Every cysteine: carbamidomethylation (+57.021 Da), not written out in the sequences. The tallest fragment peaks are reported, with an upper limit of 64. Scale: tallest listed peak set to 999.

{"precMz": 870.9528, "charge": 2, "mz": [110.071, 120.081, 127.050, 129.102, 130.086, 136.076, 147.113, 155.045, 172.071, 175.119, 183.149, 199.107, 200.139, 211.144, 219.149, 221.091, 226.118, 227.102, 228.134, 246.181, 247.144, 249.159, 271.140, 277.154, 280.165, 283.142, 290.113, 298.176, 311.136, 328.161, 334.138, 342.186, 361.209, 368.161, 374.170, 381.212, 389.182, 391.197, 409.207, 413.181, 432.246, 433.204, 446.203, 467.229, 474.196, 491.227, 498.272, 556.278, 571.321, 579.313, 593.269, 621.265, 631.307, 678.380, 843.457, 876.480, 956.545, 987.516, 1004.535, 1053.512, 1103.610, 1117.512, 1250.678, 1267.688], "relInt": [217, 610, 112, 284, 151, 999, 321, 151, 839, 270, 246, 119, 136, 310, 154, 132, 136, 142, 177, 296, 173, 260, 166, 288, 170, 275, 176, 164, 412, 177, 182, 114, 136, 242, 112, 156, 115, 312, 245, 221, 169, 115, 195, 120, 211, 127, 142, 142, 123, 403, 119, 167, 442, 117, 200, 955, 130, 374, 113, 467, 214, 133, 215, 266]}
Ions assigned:
y1 147.11
y2 246.18
y3 361.21
y4 432.25
y5 579.31
y6 678.38
y8 876.48
y9 1004.54
y10 1103.61
y11 1250.68
b2 172.07
b3 271.14
b4 328.16
b5 491.23
y1-18 129.10
y1-17 130.09
y9-17 987.52
b2-17 155.05
b4-17 311.14
b5-17 474.20
b6-17 621.27
int PT 199.11
int VQ-28 200.14
int FV-28 219.15
int GY 221.09
int QP 226.12
int VQ 228.13
int FV 247.14
int PTV-18 280.17
int PTV 298.18
int FAD 334.14
int GYF 368.16
int VFAD 433.20
int VGYF 467.23
int PTVFAD 631.31
immonium F 120.08
immonium Y 136.08
Assignment: GNVGYFVQPTVFADVK
Certainty: 0.99
Mods: none
Chemical formula: C82H121N19O23
Precursor mass error: +1.6 ppm
Explained intensity: 65%
Cleavages seen: 13 of 15
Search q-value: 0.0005
Measured neutral mass: 1739.891 Da

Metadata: The study's record names Spodoptera frugiperda and Trichoplusia ni. Conditions of this sample: strain: Sf21; material: cells; extract: tryptic peptides, high pH reversed-phase prefractionated; method: MaxQuant Andromeda peak list, HCD FTMS. Enzyme used for proteolysis: trypsin. Fragments with a clear isotope pattern were recalculated as singly charged ions.